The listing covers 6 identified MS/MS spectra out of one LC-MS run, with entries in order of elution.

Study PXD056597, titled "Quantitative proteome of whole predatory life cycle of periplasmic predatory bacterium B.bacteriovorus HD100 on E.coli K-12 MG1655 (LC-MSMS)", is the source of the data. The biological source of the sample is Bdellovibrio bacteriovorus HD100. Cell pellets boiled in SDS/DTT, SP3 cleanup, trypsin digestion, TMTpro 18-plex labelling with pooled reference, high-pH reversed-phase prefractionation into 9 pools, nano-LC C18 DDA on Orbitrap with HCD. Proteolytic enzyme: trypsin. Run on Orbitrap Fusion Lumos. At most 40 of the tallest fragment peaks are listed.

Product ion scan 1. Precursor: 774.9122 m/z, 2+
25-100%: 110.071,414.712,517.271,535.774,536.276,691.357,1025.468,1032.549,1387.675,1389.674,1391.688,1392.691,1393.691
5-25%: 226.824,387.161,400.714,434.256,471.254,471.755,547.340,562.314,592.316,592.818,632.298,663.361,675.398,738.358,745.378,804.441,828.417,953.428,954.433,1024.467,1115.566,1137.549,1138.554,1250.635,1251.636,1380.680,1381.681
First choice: [TMTpro]-EIQEIDLNDR (confidence 0.99)
Calculated mass: 1547.8116 Da | Backbone bonds with an ion: 6 of 9 | Protein: Uncharacterized protein (Bd1184, Q6MNQ6) | Location: 164-173 | Residues the ladder does not order: L7-R10
Assigned peaks:
y4: 517.271
y5: 632.298
y6: 745.378
y9: 1115.566
b1: 434.256
b2: 547.340
b3: 675.398
b4: 804.441
b6: 1032.549
y3-NH3: 387.161
Further peaks fit a co-eluting peptide: [TMTpro]-QEEHIELIASENYTSPR, charge 3, m/z 774.06; its peaks: b2 562.314, b3 691.357, b4 828.417, y8 953.428, y9 1024.467, y10 1137.549, y11 1250.635

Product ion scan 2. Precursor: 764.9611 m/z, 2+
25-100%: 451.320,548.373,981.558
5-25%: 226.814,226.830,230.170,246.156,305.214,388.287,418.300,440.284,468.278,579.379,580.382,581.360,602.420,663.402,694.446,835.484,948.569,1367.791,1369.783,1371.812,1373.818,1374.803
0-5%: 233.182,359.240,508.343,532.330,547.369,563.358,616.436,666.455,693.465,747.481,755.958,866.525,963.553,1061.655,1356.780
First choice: [TMTpro]-YLLATDPK[TMTpro] (confidence 0.98)
Calculated mass: 1527.9158 Da | Backbone bonds with an ion: 6 of 7 | Protein: Putative ABC-type amino acid transport periplasmic protein (Bd2877, Q6MJA4) | Location: 186-193 | Residues the ladder does not order: A4-T5
Assigned peaks:
y1: 451.320
y2: 548.373
y3: 663.402
y5: 835.484
y6: 948.569
y7: 1061.655
b1: 468.278
b2: 581.360
b3: 694.446
b5: 866.525
b6: 981.558
b6-H2O: 963.553
a1: 440.284
a3: 666.455
precursor-H2O++: 755.958
cleaved tag: 305.214

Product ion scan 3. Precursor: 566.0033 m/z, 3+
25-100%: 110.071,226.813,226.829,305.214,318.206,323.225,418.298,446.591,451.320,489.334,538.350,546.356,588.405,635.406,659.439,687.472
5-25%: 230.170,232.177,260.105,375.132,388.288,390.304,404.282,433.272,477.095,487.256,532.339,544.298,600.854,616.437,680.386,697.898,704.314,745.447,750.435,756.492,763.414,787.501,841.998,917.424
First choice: [TMTpro]-IAVVC[Carbamidomethyl]VDPSK[TMTpro] (confidence 0.99)
Calculated mass: 1694.9886 Da | Backbone bonds with an ion: 8 of 9 | Protein: Fused isobutyryl-CoA mutase (icmF, Q6MLZ8) | Location: 230-239 | Residues the ladder does not order: C5-V6
Assigned peaks:
y1: 451.320
y2: 538.350
y3: 635.406
y3++: 318.206
y4: 750.435
b1: 418.298
b2: 489.334
b3: 588.405
b4: 687.472
a1: 390.304
int VC[Carbamidomethyl]: 260.105
int C[Carbamidomethyl]VD: 375.132
cleaved tag: 305.214

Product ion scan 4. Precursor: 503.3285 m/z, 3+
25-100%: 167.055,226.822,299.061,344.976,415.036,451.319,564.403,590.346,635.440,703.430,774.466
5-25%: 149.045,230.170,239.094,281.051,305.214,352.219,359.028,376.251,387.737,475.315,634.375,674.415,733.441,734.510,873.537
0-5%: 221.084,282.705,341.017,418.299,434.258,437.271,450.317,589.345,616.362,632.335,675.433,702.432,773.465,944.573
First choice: [TMTpro]-AVDLAVALK[TMTpro] (confidence 0.99)
Calculated mass: 1506.9631 Da | Backbone bonds with an ion: 8 of 8 | Protein: Signal recognition particle receptor FtsY (ftsY, Q6MNR5) | Location: 96-104 | Residues the ladder does not order: none
Assigned peaks:
y1: 451.319
y2: 564.403
y2++: 282.705
y3: 635.440
y4: 734.510
b1: 376.251
b2: 475.315
b3: 590.346
b4: 703.430
b5: 774.466
b6: 873.537
b7: 944.573
a4: 675.433
cleaved tag: 305.214

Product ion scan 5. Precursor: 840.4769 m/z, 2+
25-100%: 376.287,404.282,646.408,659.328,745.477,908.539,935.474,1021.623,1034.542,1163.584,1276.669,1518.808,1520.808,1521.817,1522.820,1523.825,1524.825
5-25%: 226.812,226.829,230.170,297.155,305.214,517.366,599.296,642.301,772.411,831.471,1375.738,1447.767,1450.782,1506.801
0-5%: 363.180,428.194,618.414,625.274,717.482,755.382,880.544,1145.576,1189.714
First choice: [TMTpro]-VLEVYLPAQMGR (confidence 0.99)
Calculated mass: 1678.9401 Da | Backbone bonds with an ion: 8 of 11 | Protein: Glutamyl-tRNA amidotransferase (Bd0240, Q6MR59) | Location: 86-97 | Residues the ladder does not order: P7-A8, M10-R12
Assigned peaks:
y3: 363.180
y6: 659.328
y7: 772.411
y8: 935.474
y9: 1034.542
y10: 1163.584
y11: 1276.669
b1: 404.282
b2: 517.366
b3: 646.408
b4: 745.477
b5: 908.539
b6: 1021.623
b8: 1189.714
y6-NH3: 642.301
y7-NH3: 755.382
y10-H2O: 1145.576
a1: 376.287
a3: 618.414
a4: 717.482
a5: 880.544
precursor-H2O++: 831.471
int PAQ: 297.155
int PAQM: 428.194
cleaved tag: 305.214

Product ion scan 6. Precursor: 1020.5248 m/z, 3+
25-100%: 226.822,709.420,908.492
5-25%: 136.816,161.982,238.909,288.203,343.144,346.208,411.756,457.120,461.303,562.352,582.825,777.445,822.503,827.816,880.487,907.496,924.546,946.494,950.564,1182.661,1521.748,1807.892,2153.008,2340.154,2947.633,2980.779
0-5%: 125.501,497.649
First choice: [TMTpro]-GVTFLQMTAPTSPSIYDSALNASDIR (confidence 0.90)
Calculated mass: 3058.5606 Da | Backbone bonds with an ion: 9 of 25 | Protein: Spb1 gene forserine protease (AJ428902) related protein (Bd2274, Q6MKV3) | Location: 128-153 | Residues the ladder does not order: G1-V2, M7-T8, A9-S12, P13-D17, S18-D24, I25-R26
Assigned peaks:
y2: 288.203
y9: 946.494
y14: 1521.748
b2: 461.303
b3: 562.352
b4: 709.420
b5: 822.503
b6: 950.564
b8: 1182.661